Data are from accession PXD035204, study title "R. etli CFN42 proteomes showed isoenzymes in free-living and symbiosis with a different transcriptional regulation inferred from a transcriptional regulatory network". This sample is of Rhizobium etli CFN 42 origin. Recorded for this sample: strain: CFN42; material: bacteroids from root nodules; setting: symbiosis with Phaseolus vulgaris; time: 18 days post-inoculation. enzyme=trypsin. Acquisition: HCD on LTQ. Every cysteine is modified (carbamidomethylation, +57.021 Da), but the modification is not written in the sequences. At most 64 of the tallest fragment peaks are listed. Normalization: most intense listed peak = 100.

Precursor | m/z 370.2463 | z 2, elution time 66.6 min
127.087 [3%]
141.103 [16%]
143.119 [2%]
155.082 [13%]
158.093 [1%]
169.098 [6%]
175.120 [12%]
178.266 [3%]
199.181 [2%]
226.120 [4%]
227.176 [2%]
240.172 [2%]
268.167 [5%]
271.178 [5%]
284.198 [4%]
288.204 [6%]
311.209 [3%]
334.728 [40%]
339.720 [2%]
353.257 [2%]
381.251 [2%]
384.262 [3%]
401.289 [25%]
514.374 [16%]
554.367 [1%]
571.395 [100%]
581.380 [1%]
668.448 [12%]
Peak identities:
- int PG-CO, 127.087
- a2, 141.103
- int PG, 155.082
- y1-NH3, 158.093
- b2, 169.098
- y1, 175.120
- int II-CO, 199.181
- b3, 226.120
- int II, 227.176
- int PGI, 268.167
- y2-NH3, 271.178
- int GII, 284.198
- y2, 288.204
- y6 2+, 334.728
- int PGII, 381.251
- y3-NH3, 384.262
- y3, 401.289
- y4, 514.374
- y5-NH3, 554.367
- y5, 571.395
- y6, 668.448
Proposed peptide: APGIIIR
Estimated confidence: secure
Formula: C34H62N10O8
Theoretical neutral mass: 738.4752 Da
Mass error: +3.8 ppm
Intensity explained: 95%
Bonds covered: 6 of 6
Observed mass: 738.478 Da
Residues the ladder does not order: none